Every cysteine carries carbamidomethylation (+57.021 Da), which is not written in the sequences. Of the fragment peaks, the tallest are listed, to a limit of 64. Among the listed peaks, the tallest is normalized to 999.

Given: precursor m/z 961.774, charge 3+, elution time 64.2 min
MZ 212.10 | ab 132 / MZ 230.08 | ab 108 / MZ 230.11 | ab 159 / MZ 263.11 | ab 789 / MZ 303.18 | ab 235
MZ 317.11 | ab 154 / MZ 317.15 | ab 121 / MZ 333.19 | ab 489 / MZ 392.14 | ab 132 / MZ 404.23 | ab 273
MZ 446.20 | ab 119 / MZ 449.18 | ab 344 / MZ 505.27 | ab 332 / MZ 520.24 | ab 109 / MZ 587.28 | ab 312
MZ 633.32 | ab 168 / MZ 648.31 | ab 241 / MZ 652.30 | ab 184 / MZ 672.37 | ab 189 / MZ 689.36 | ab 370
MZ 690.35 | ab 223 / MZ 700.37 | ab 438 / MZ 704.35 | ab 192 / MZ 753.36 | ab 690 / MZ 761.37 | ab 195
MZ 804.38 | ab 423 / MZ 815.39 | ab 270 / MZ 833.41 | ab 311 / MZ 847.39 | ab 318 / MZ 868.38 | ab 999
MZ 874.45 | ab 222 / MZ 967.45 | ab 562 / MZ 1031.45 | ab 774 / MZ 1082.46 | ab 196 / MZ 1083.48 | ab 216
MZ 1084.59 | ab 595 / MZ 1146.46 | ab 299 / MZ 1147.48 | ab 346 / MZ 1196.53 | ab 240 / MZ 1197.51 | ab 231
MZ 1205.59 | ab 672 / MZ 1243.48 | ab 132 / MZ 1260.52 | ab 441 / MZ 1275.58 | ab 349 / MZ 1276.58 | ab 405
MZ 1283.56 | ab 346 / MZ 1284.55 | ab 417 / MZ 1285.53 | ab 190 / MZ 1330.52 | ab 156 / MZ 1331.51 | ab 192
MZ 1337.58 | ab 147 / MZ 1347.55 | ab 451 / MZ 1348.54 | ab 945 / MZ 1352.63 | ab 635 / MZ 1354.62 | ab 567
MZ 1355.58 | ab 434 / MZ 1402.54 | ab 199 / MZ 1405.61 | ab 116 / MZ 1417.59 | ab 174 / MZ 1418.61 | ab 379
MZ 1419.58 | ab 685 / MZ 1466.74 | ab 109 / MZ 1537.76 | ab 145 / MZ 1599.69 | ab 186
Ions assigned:
y3+ +GTR	333.19
y4+ +A	404.23
y5+ +T	505.27
y6+ +M[Oxidation]	652.30
y7+ +T	753.36
y8+ +D	868.38
y9+ +Y	1031.45
y10+ +D	1146.46
y11+ +N	1260.52
y12+ +S	1347.55
y13+ +A	1418.61
b3+ +TGA	230.11
b4+ +S	317.15
b8+	833.41
b11+ +KDE	1205.59
b12+ +F	1352.63
y7-CH4SO+	689.36
y8-CH4SO+	804.38
y9-CH4SO+	967.45
y11-NH3+	1243.48
y12-NH3+	1330.52
y22-NH3++	1275.58
y24-NH3++	1354.62
b3-H2O+	212.10
b5-H2O+	446.20
b8-H2O+	815.39
ND internal	230.08
SND internal	317.11
DEF internal	392.14
KDEF internal	520.24
y12-NH3+ iso1	1331.51
Assignment: TGASFQQLKDEFLASNDYDTM[Oxidation]TAGTR
Confidence: 99%
Calculated mass: 2882.3029 Da; Intensity explained: 52%; Bonds covered: 16 of 25; Protein match: BTB domain transcription factor (SMACR_00291, A0A8S9A470); Protein positions: 185-210; Order not shown by the fragments: T1-A3, F5-L8, K9-E11, G24-R26

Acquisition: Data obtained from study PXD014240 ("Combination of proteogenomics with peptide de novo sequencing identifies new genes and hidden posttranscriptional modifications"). Sample organism: Sordaria macrospora. The sample: strain: R19027 (wild type); genotype: wild type; genome: PRJNA391581; material: mycelium; time: 7 days; medium: BMM liquid medium; method: trypsin digestion, pH 8. The digest was prepared with trypsin.